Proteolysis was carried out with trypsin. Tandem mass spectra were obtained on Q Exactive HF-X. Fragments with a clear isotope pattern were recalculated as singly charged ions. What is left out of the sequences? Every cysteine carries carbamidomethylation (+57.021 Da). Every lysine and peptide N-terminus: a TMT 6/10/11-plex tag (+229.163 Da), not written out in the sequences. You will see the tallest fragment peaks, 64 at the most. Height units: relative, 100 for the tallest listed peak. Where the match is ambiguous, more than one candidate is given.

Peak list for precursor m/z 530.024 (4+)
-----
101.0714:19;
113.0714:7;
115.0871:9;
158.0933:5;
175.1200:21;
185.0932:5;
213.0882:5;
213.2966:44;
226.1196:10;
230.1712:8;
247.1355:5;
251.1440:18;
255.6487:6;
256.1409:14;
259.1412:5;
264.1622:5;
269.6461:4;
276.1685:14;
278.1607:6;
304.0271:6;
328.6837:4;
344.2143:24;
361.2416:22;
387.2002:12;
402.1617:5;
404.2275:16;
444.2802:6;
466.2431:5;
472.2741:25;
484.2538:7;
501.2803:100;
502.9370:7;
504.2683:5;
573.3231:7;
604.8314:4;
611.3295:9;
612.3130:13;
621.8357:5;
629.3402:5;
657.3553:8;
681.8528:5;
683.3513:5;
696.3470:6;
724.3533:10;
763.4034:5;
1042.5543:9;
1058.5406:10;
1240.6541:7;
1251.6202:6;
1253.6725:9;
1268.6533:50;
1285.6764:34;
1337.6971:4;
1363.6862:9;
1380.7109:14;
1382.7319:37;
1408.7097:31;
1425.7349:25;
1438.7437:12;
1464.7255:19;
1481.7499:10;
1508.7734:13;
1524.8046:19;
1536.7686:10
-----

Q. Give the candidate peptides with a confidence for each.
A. NQTTEM(+15.99)RPERQPQTR (prob. 99%)

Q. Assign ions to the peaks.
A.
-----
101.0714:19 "imm Q";
113.0714:7 "?";
115.0871:9 "?";
158.0933:5 "y1-NH3";
175.1200:21 "y1";
185.0932:5 "?";
213.0882:5 "?";
213.2966:44 "?";
226.1196:10 "?";
230.1712:8 "tag ion";
247.1355:5 "?";
251.1440:18 "y4++";
255.6487:6 "?";
256.1409:14 "?";
259.1412:5 "y2-NH3";
264.1622:5 "?";
269.6461:4 "?";
276.1685:14 "y2";
278.1607:6 "?";
304.0271:6 "?";
328.6837:4 "?";
344.2143:24 "b1";
361.2416:22 "?";
387.2002:12 "y3-NH3";
402.1617:5 "?";
404.2275:16 "y3";
444.2802:6 "a2";
466.2431:5 "?";
472.2741:25 "b2";
484.2538:7 "y4-NH3";
501.2803:100 "y4";
502.9370:7 "?";
504.2683:5 "?";
573.3231:7 "b3";
604.8314:4 "?";
611.3295:9 "y5-H2O";
612.3130:13 "y5-NH3";
621.8357:5 "?";
629.3402:5 "y5";
657.3553:8 "?";
681.8528:5 "?";
683.3513:5 "?";
696.3470:6 "?";
724.3533:10 "?";
763.4034:5 "?";
1042.5543:9 "b7-CH4SO";
1058.5406:10 "?";
1240.6541:7 "?";
1251.6202:6 "?";
1253.6725:9 "?";
1268.6533:50 "b9-CH4SO";
1285.6764:34 "?";
1337.6971:4 "?";
1363.6862:9 "?";
1380.7109:14 "?";
1382.7319:37 "?";
1408.7097:31 "?";
1425.7349:25 "?";
1438.7437:12 "?";
1464.7255:19 "?";
1481.7499:10 "?";
1508.7734:13 "?";
1524.8046:19 "?";
1536.7686:10 "?"
-----

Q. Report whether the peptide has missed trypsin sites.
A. Number missed: 1, directly after R10.

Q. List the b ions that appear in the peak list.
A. b1, b2 and b3.